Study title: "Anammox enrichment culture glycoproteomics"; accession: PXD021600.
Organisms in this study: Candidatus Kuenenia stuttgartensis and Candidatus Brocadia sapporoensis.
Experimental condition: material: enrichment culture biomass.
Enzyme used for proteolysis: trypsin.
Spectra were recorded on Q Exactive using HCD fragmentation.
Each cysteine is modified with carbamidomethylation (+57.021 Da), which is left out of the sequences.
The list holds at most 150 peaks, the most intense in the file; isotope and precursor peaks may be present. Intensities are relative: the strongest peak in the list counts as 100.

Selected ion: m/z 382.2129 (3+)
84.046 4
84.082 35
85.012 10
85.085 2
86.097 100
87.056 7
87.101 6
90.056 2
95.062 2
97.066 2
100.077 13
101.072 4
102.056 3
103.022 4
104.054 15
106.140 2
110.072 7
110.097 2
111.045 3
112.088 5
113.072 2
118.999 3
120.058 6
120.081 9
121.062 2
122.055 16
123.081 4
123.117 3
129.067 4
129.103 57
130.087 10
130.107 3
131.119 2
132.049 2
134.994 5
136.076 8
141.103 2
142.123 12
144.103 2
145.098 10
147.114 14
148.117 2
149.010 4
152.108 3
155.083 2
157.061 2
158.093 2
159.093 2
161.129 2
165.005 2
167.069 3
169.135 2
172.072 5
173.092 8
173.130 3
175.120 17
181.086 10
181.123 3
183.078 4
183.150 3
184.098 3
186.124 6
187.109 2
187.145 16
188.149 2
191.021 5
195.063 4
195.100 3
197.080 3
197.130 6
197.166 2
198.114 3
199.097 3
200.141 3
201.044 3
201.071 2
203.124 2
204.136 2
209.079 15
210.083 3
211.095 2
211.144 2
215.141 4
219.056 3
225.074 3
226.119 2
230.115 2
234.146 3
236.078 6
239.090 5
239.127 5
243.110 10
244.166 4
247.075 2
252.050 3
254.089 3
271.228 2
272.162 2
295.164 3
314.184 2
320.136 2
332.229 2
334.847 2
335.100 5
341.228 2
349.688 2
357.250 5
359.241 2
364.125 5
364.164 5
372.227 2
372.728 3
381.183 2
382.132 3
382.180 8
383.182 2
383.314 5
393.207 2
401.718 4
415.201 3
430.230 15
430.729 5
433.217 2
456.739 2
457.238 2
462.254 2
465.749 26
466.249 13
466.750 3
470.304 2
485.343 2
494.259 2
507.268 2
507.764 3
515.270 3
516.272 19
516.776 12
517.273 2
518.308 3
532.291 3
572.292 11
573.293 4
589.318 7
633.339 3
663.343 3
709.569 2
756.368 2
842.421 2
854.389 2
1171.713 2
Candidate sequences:
- ITAGNVGGGSRR (confidence 99%)
Modifications: none; Formula: C45H81N19O16; Calculated monoisotopic mass: 1143.6109 Da; Precursor error: +5.2 ppm; Matched intensity: 38%; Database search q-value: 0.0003; Protein's organism: Kuenenia stuttgartiensis; Measured neutral mass: 1143.617 Da
Interpreted peaks: 86.097 (imm. L/I); 87.056 (imm. N); 87.101 (imm. L/I iso1); 112.088 (imm. R-NH3); 158.093 (y1-NH3); 172.072 (int(GGG)); 175.120 (y1); 187.145 (a2); 188.149 (a2 iso1); 197.130 (b2-H2O); 215.141 (b2); 230.115 (int(TAG)); 243.110 (int(AGN)); 295.164 (y6 2+); 393.207 (y8-NH3 2+); 401.718 (y8 2+); 430.230 (y9 2+); 430.729 (y9 2+ iso1); 456.739 (y10-H2O 2+); 457.238 (b5); 465.749 (y10 2+); 466.249 (y10 2+ iso1); 466.750 (y10 2+ iso2); 507.268 (y11-H2O 2+); 507.764 (y11-NH3 2+); 515.270 (y5-NH3); 516.272 (y11 2+); 516.776 (y11 2+ iso1); 517.273 (y11 2+ iso2); 532.291 (y5); 572.292 (y6-NH3); 573.293 (y6-NH3 iso1); 589.318 (y6); 842.421 (y9-NH3)